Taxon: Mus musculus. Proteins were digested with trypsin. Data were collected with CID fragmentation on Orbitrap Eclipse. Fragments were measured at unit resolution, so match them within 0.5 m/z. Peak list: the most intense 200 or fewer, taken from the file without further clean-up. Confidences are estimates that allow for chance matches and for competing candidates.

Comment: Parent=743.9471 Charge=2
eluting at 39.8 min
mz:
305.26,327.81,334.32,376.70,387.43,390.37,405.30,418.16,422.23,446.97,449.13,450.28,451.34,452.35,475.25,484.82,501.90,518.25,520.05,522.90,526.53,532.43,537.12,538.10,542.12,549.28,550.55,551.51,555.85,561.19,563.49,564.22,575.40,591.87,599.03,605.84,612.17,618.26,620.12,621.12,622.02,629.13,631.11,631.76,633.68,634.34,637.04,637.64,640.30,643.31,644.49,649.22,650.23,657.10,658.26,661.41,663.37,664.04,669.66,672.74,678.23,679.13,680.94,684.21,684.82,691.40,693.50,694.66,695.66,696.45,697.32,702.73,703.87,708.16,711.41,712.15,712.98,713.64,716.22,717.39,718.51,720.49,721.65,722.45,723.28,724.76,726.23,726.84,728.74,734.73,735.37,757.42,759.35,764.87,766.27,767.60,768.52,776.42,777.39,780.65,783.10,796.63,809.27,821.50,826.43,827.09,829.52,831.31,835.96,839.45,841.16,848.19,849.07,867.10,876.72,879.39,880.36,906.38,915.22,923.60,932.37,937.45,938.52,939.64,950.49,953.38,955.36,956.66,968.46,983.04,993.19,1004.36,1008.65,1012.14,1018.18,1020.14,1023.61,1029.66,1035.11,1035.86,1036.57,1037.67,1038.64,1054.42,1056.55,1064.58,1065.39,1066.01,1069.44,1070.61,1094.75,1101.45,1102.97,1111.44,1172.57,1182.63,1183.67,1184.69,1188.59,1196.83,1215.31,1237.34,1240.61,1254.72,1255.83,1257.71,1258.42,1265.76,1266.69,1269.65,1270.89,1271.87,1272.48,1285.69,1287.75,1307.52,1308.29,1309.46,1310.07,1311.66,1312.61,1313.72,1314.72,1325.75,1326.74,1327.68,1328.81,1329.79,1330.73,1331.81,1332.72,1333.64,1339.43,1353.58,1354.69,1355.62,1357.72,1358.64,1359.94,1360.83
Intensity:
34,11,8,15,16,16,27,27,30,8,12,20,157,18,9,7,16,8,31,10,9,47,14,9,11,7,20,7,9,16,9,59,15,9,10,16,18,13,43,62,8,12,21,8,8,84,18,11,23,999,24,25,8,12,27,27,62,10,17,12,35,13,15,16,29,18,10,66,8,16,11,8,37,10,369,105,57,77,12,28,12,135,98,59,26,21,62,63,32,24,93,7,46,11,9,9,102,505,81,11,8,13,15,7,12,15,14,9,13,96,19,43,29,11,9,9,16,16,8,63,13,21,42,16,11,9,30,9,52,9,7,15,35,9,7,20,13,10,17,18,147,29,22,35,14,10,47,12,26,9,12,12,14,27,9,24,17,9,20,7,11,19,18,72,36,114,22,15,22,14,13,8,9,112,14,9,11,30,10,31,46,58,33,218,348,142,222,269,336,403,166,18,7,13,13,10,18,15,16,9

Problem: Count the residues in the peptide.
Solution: Number of residues: 7.

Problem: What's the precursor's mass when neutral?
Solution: Multiplying (m/z − 1.00728) by 2 gives a neutral mass of 1485.880 Da.

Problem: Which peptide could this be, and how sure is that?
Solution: [TMTpro]-AREDFIK[TMTpro] (0.99)

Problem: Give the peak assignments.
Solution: y1+ at 451.34 | y1+ 13C at 452.35 | b2+ at 532.43 | b3-H2O+ at 643.31 | b3+ at 661.41 | y3+ at 711.41 | b4-NH3+ at 759.35 | b4+ at 776.42 | b4+ 13C at 777.39 | b5+ at 923.60 | y5-H2O+ at 937.45 | y5-NH3+ at 938.52 | y5-NH3+ 13C at 939.64 | b6+ at 1036.57 | b6+ 13C at 1037.67

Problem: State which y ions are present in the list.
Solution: y1 and y3.

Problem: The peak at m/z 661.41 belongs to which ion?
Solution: The peak at m/z 661.41 is assigned to b3+, which represents the first 3 residues (ARE), charge 1+.

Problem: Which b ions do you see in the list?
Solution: b2, b3, b4, b5 and b6.

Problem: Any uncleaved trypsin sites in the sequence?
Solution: 1 found, after R2.